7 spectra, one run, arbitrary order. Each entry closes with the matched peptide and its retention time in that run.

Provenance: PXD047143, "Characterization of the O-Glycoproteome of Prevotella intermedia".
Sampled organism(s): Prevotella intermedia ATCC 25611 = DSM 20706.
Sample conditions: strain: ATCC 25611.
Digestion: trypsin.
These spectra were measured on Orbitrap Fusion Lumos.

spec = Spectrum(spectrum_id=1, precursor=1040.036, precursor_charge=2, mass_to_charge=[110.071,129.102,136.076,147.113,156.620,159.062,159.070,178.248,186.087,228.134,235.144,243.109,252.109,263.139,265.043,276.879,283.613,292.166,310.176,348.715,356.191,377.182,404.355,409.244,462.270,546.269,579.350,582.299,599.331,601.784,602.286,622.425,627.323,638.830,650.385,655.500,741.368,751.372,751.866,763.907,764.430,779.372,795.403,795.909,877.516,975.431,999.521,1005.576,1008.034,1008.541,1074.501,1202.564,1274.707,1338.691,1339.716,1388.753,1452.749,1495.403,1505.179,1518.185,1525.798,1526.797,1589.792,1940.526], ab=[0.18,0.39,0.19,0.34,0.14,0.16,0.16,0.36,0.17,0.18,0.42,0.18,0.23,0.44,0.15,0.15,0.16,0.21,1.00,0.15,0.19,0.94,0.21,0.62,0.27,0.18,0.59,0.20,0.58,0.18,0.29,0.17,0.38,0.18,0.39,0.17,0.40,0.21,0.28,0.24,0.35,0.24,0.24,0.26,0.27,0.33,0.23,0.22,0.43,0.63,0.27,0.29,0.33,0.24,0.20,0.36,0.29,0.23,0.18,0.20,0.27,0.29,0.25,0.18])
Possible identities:
1) VYNIHNSM[+15.9949]VQLNAGIVYK	99%
Interpreted peaks: 310.176 = y2, 377.182 = b3, 1008.541 = precursor-CH4SO²⁺ iso1, 409.244 = y3, 579.350 = y5, 599.331 = a5, 263.139 = b2, 1008.034 = precursor-CH4SO²⁺, 235.144 = a2, 741.368 = b6, 129.102 = y1-H2O, 650.385 = y6, 627.323 = b5, 1388.753 = y13-CH4SO, 764.430 = y7, 147.113 = y1, 975.431 = b8, 1274.707 = y12-CH4SO, 1452.749 = y13, 1202.564 = b10, 1074.501 = b9, 877.516 = y8, 795.909 = y14²⁺ iso1, 1589.792 = y14, 779.372 = b14²⁺, 795.403 = y14²⁺, 1338.691 = y12, 252.109 = HN internal, 1005.576 = y9, 292.166 = y2-H2O, 136.076 = immonium Y, 356.191 = QLN internal, 228.134 = NI internal, 243.109 = NAG internal, 601.784 = b10²⁺, 110.071 = immonium H, 186.087 = NA internal
RT (min): 36.7

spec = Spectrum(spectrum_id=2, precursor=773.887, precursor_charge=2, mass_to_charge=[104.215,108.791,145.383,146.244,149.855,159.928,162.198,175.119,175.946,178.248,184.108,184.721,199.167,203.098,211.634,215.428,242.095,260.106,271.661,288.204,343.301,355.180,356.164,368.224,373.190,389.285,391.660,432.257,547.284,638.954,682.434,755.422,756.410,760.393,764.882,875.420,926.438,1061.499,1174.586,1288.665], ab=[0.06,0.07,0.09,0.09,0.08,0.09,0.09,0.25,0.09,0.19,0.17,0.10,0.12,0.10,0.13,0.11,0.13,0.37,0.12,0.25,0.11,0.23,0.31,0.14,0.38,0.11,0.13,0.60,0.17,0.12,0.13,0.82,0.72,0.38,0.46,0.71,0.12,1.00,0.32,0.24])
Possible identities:
1) QMLLWDVNN[+0.9840]GISR	99%
Interpreted peaks: 1061.499 = y9, 875.420 = y8, 432.257 = y4, 764.882 = precursor-H2O²⁺, 760.393 = y7, 373.190 = b3, 260.106 = b2, 1174.586 = y10, 356.164 = b3-NH3, 175.119 = y1, 355.180 = b3-H2O, 547.284 = y5, 242.095 = b2-H2O
RT (min): 49.0

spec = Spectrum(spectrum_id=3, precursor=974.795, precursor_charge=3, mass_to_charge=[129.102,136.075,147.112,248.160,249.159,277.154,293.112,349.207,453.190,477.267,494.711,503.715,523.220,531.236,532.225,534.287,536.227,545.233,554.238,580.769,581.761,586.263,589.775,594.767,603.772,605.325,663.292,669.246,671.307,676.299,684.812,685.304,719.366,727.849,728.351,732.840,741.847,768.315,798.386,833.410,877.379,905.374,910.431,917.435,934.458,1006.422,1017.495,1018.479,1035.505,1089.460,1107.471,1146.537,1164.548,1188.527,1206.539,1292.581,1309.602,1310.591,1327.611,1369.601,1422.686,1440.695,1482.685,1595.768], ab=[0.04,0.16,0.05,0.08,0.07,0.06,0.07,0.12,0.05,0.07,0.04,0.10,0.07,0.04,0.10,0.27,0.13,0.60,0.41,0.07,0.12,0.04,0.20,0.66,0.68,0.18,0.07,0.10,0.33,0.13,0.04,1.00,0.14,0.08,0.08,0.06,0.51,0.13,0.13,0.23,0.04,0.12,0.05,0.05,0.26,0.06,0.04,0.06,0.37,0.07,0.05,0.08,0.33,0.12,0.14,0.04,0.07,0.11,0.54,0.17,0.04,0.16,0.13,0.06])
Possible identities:
1) N[+0.9840]TADHEVHTTVYLIYETTNNAGQTTK	95%
Interpreted peaks: 685.304 = b12²⁺, 603.772 = b11²⁺, 594.767 = b11-H2O²⁺, 545.233 = b10-H2O²⁺, 1327.611 = y12, 741.847 = b13²⁺, 554.238 = b10²⁺, 1035.505 = y10, 1164.548 = y11, 534.287 = y5, 934.458 = y9, 833.410 = y8, 605.325 = y6, 1369.601 = b12, 136.075 = immonium Y, 1440.695 = y13, 719.366 = y7, 1206.539 = b11, 676.299 = b12-H2O²⁺, 1482.685 = b13, 768.315 = b7, 798.386 = b14²⁺, 349.207 = y3, 905.374 = b8, 1188.527 = b11-H2O, 1310.591 = y12-NH3, 503.715 = b9²⁺, 669.246 = b6, 1146.537 = y11-H2O, 248.160 = y2, 1309.602 = y12-H2O, 477.267 = y4, 249.159 = YL-CO internal, 293.112 = YE internal, 1089.460 = b10-H2O, 1595.768 = b14, 277.154 = YL internal, 1006.422 = b9, 732.840 = b13-H2O²⁺, 1018.479 = y10-NH3, 453.190 = b8²⁺, 917.435 = y9-NH3, 1107.471 = b10, 147.112 = y1, 1422.686 = y13-H2O, 129.102 = y1-H2O, 877.379 = a8, 494.711 = b9-H2O²⁺, 1017.495 = y10-H2O
RT (min): 43.2

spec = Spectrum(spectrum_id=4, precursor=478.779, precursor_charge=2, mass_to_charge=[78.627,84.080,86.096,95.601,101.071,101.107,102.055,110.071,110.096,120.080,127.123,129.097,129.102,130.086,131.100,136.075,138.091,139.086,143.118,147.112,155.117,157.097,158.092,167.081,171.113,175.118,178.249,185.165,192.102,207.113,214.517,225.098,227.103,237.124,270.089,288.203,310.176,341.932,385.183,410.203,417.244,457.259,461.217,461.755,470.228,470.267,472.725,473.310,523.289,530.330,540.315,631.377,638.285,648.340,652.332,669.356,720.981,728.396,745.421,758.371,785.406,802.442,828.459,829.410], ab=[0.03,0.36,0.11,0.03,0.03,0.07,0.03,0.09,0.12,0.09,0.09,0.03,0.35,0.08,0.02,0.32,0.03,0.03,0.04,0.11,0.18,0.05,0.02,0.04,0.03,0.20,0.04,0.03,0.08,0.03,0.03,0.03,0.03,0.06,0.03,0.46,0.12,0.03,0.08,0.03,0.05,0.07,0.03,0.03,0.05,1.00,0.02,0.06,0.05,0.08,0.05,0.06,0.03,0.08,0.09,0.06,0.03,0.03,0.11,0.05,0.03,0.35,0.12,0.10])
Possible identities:
1) [+26.0157]-KGNTLELR	90%
Interpreted peaks: 470.267 = precursor-NH3²⁺, 288.203 = y2, 84.080 = immonium K-NH3, 802.442 = y7, 175.118 = y1, 155.117 = b1, 86.096 = immonium L/I, 745.421 = y6, 127.123 = a1, 652.332 = b6-NH3, 530.330 = y4, 101.107 = immonium K, 631.377 = y5, 669.356 = b6, 540.315 = b5, 417.244 = y3, 523.289 = b5-NH3, 410.203 = b4-NH3, 728.396 = y6-NH3, 102.055 = immonium E, 158.092 = y1-NH3
RT (min): 24.4

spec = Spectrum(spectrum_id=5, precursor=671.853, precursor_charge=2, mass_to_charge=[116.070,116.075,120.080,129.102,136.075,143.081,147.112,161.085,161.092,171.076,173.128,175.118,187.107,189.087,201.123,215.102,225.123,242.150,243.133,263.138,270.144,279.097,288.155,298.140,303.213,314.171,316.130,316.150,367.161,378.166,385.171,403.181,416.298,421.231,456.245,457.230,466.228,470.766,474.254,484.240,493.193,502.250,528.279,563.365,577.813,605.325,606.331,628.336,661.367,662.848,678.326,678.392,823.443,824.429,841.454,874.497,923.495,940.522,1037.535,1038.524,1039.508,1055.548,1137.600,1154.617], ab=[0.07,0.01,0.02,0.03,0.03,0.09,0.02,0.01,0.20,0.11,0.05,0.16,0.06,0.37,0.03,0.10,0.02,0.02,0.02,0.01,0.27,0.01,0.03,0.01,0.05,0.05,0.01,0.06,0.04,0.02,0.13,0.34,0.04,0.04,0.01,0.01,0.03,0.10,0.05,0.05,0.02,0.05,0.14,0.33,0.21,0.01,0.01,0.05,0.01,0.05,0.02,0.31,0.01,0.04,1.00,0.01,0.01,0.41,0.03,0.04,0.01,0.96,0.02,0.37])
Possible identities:
1) STVDVYDFLKR	99%
Interpreted peaks: 841.454 = y6, 1055.548 = y8, 940.522 = y7, 189.087 = b2, 1154.617 = y9, 403.181 = b4, 563.365 = y4, 678.392 = y5, 270.144 = b3-H2O, 577.813 = y9²⁺, 161.092 = a2, 175.118 = y1, 528.279 = y8²⁺, 385.171 = b4-H2O, 171.076 = b2-H2O, 470.766 = y7²⁺, 215.102 = VD internal, 316.150 = TVD internal, 187.107 = VD-CO internal, 314.171 = VDV internal, 662.848 = precursor-H2O²⁺, 173.128 = TV-CO internal, 628.336 = y10²⁺, 502.250 = b5, 303.213 = y2, 484.240 = b5-H2O, 474.254 = a5, 416.298 = y3, 824.429 = y6-NH3, 421.231 = y6²⁺, 1038.524 = y8-NH3, 136.075 = immonium Y, 288.155 = b3, 201.123 = TV internal, 1037.535 = y8-H2O, 378.166 = DVY internal, 120.080 = immonium F, 1137.600 = y9-NH3, 493.193 = DVYD internal, 823.443 = y6-H2O, 298.140 = TVD-H2O internal, 263.138 = VY internal, 661.367 = y5-NH3, 923.495 = y7-NH3, 279.097 = YD internal
RT (min): 48.0

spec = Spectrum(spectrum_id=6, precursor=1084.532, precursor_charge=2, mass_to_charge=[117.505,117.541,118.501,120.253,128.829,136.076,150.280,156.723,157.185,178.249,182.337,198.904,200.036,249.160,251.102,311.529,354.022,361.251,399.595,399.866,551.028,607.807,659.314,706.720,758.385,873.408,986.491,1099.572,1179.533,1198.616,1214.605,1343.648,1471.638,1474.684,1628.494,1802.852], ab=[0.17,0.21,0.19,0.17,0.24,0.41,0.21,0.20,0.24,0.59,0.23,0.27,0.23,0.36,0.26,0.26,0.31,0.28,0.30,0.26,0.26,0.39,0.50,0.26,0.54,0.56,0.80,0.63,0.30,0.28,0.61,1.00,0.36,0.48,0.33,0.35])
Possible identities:
1) ASYSHLVDILDEMQISYIA	99%
Interpreted peaks: 1343.648 = b12, 986.491 = b9, 1099.572 = b10, 1214.605 = b11, 873.408 = b8, 758.385 = b7, 659.314 = b6, 1474.684 = b13, 136.076 = immonium Y, 607.807 = b11²⁺, 1802.852 = b16, 251.102 = SY internal
RT (min): 62.2

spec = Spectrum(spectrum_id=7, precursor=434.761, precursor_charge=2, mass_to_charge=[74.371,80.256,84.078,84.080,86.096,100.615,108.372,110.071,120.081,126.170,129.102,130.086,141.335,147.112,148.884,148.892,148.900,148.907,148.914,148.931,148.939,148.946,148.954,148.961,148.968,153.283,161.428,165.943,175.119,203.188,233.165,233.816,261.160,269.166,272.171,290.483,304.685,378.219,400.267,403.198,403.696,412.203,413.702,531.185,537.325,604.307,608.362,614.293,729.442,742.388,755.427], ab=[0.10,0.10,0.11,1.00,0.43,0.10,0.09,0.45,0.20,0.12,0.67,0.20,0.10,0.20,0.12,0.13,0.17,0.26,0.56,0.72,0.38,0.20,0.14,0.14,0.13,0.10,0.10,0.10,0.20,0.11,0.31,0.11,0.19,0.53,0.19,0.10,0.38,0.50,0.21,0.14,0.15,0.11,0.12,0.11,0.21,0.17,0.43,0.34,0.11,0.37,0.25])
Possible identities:
1) IFAHKPR	99%
Interpreted peaks: 84.080 = immonium K-NH3, 269.166 = y4²⁺, 378.219 = y6²⁺, 110.071 = immonium H, 608.362 = y5, 86.096 = immonium L/I, 304.685 = y5²⁺, 233.165 = a2, 755.427 = y6, 537.325 = y4, 400.267 = y3, 120.081 = immonium F, 175.119 = y1, 272.171 = y2, 261.160 = b2
RT (min): 18.3